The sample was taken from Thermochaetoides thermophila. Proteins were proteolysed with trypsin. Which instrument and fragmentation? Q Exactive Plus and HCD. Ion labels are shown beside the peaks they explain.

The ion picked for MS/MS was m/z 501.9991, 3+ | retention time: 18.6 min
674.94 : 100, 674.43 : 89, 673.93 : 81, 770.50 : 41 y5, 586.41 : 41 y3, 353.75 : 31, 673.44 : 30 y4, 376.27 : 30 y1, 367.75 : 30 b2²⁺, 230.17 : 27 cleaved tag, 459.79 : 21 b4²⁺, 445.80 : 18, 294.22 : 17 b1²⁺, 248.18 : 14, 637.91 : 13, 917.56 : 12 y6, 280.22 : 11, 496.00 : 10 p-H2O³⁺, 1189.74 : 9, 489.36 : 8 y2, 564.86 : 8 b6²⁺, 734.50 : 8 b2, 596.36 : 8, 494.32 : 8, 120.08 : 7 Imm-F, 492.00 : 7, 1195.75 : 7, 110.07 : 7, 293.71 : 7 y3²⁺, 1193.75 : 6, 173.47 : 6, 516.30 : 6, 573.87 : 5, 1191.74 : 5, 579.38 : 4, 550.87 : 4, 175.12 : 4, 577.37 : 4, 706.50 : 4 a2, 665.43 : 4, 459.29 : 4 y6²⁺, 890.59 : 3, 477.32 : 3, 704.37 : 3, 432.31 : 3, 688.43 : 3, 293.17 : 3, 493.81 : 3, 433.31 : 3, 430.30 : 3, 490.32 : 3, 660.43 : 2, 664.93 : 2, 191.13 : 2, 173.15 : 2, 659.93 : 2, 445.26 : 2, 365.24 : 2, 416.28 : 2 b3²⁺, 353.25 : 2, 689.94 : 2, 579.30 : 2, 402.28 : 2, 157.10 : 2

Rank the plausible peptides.
(tmt)-K(tmt)FPSPIK(tmt) (confidence 0.99)

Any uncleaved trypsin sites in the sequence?
1, after K1.